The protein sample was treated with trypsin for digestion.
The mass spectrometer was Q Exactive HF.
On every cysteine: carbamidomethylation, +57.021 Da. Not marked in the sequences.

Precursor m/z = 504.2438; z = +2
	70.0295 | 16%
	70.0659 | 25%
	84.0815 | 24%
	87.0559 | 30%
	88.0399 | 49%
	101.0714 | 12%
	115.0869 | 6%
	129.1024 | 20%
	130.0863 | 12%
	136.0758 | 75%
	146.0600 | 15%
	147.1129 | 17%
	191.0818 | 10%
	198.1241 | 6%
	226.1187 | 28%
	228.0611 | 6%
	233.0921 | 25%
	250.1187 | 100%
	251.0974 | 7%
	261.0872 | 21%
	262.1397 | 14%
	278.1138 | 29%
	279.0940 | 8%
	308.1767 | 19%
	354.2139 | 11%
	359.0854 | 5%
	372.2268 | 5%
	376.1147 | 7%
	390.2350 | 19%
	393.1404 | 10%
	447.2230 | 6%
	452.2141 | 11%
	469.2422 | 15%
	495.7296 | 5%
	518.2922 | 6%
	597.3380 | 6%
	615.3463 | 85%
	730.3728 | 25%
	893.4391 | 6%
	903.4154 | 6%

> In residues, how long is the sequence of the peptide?
Length: 8 residues.

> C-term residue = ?
K = lysine.

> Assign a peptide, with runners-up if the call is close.
NYDPQKDK (prob. 0.99)

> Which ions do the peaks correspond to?
147.1129 (y1), 262.1397 (y2), 390.2350 (y3), 518.2922 (y4), 615.3463 (y5), 308.1767 (y5^2), 730.3728 (y6), 893.4391 (y7), 447.2230 (y7^2), 278.1138 (b2), 393.1404 (b3), 129.1024 (y1-H2O), 130.0863 (y1-NH3), 372.2268 (y3-H2O), 597.3380 (y5-H2O), 261.0872 (b2-NH3), 376.1147 (b3-NH3), 87.0559 (a1), 250.1187 (a2), 495.7296 (precursor-NH3^2), 198.1241 (internal PQ-CO), 226.1187 (internal PQ), 354.2139 (internal PQK), 469.2422 (internal DPQK), 70.0659 (imm P), 84.0815 (imm K-NH3), 88.0399 (imm D), 101.0714 (imm Q), 136.0758 (imm Y)